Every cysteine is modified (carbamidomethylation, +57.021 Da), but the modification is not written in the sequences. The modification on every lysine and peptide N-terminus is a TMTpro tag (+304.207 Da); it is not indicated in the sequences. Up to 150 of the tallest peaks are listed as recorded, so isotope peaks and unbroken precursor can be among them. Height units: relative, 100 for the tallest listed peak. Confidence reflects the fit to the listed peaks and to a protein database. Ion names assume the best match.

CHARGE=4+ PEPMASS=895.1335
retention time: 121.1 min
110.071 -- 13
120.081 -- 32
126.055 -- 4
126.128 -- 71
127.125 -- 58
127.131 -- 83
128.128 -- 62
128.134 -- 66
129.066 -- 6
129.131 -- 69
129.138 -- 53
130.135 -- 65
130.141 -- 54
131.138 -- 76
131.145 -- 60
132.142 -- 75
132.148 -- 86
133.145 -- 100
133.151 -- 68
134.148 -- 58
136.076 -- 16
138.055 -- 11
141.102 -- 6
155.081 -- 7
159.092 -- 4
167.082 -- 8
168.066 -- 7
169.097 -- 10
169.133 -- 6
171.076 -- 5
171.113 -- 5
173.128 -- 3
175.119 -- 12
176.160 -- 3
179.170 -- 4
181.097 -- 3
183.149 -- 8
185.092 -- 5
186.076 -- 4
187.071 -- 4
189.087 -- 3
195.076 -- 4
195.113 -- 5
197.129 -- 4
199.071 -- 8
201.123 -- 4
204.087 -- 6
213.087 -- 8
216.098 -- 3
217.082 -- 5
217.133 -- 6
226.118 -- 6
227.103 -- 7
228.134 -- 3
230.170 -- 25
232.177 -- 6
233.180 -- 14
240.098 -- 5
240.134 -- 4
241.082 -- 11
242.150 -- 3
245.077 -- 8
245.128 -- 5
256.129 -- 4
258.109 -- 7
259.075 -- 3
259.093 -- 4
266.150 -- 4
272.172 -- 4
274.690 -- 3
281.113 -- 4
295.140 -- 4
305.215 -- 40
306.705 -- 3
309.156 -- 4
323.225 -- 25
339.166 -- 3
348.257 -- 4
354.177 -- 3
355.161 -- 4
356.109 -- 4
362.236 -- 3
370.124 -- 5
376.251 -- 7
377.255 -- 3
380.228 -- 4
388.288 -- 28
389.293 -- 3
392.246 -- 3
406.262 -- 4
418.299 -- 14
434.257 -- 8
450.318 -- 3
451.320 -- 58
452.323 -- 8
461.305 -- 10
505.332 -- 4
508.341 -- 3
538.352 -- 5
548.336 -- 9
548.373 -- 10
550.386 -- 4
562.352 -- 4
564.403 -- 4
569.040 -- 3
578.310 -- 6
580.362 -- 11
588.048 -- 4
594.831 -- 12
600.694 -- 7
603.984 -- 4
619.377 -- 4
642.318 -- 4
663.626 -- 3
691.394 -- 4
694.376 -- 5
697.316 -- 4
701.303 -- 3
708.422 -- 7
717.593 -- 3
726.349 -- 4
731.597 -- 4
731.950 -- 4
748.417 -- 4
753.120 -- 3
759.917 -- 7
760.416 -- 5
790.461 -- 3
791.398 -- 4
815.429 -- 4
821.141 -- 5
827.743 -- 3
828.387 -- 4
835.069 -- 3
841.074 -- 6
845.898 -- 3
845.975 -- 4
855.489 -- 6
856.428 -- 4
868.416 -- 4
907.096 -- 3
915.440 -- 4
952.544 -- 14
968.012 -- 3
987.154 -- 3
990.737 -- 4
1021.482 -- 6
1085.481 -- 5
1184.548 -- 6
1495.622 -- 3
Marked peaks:
m/z 451.320: y1 +K
m/z 580.362: y2 +E
m/z 708.422: y3 +Q
m/z 855.489: y4 +F
m/z 952.544: y5 +P
m/z 434.257: b1 +E
m/z 694.376: b3 +M[Oxidation]L
m/z 1085.481: b6 +M[Oxidation]ED
m/z 1184.548: b7 +V
m/z 562.352: y2-H2O
m/z 691.394: y3-NH3
m/z 1021.482: b6-CH4SO
m/z 406.262: a1
m/z 120.081: imm F
m/z 305.215: whole tag
m/z 126.128: reporter
m/z 127.125: reporter
m/z 127.131: reporter
m/z 128.128: reporter
m/z 128.134: reporter
m/z 129.131: reporter
m/z 129.138: reporter
m/z 130.135: reporter
m/z 130.141: reporter
m/z 131.138: reporter
m/z 131.145: reporter
m/z 132.142: reporter
m/z 132.148: reporter
m/z 133.145: reporter
m/z 133.151: reporter
m/z 134.148: reporter
m/z 452.323: y1 M+1
Top hit: EM[Oxidation]LM[Oxidation]EDVGS[Phospho]EEEQEEEDEAPFQEK (confidence 90%)
Modified residues: oxidation on M2, oxidation on M4 and phosphorylation on S9 | Theoretical neutral mass: 3576.5182 Da | Mass error: -3.7 ppm | Organism: Homo sapiens | Neutral mass: 3576.505 Da

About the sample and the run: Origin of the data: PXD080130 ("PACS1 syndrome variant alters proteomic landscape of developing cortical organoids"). Source organism: Homo sapiens. The sample: material: cortical organoids. Proteolysis: trypsin. The instrument in this experiment was Orbitrap Fusion Lumos; ions were fragmented by HCD.